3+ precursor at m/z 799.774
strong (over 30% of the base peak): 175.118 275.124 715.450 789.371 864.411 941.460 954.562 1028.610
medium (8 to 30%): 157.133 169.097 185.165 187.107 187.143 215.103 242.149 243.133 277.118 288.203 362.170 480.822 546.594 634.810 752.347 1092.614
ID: VDFEPAKLQQNVEALLADLKR
ID confidence: 90%
Modifications: none
Molecular formula: C107H177N29O33
Cleavages seen: 5 of 20
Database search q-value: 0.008
Precursor neutral mass: 2396.300 Da
Order not fixed by the main ion series: V1-D2, E4-V12, E13-L15, L16-K20
Peak assignments: 175.118 [y1+], 187.107 [a2+], 215.103 [b2+], 362.170 [b3+], 715.450 [y6+], 1028.610 [y9+]

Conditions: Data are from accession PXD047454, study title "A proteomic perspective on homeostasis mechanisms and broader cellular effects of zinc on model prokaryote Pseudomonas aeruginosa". Origin (species): Pseudomonas aeruginosa PAO1. Proteomic study of how zinc availability affects Pseudomonas aeruginosa, comparing cultures grown in M9 minimal medium with or without 14.2 µM added Zn2+. Strain MPAO1 and a cntM knockout unable to make the zinc-complexing metabolite pseudopaline were used, with biological triplicates analysed by both DDA and DIA. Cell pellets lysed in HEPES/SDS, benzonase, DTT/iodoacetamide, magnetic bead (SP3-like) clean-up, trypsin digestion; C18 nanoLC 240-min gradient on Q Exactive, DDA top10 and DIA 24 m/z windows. The sample: material: cells; medium: M9 minimal medium; time: 16 h (mid-log phase). Proteins were digested with trypsin. Instrument of acquisition: Q Exactive.